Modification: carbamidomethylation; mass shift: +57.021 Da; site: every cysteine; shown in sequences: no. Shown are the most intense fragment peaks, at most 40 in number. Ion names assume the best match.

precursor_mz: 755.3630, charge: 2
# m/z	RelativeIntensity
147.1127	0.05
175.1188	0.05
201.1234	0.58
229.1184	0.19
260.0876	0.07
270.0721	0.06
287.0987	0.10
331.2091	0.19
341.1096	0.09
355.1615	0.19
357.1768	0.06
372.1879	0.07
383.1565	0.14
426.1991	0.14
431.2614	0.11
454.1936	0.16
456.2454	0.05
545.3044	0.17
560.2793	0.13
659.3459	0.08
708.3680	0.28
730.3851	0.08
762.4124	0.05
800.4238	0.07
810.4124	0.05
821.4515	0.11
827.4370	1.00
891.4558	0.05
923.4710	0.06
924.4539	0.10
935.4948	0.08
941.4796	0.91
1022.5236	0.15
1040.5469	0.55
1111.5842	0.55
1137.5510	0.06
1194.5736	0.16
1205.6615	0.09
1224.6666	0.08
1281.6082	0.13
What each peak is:
201.1234 a2+
708.3680 y6+
355.1615 b4-H2O+
229.1184 b2+
545.3044 y5+
1194.5736 y11+
1022.5236 y9+
560.2793 y10-H2O++
1281.6082 y12+
431.2614 y4+
821.4515 y7+
935.4948 y8+
260.0876 SGN(+0.98) internal
1137.5510 y10+
147.1127 y1+
Suggested sequence: DLSGN(+0.98)SNLYNGNIK (99%)
Modified residues: deamidation on N5
Theoretical neutral mass: 1508.7107 Da
Share of listed intensity explained: 34%
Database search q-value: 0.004
Source protein: YD repeat protein (Fjoh_0606, A5FMC0)
Position in protein: 2559-2572
Protein's organism: Flavobacterium johnsoniae
Observed mass: 1508.711 Da

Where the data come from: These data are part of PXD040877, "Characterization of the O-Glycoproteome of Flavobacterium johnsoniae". Origin (species): Flavobacterium johnsoniae UW101. The sample: strain: UW101; extract: SDS-PAGE gel bands, trypsin digest. Protein cleavage by trypsin. Which instrument? Orbitrap Fusion Lumos.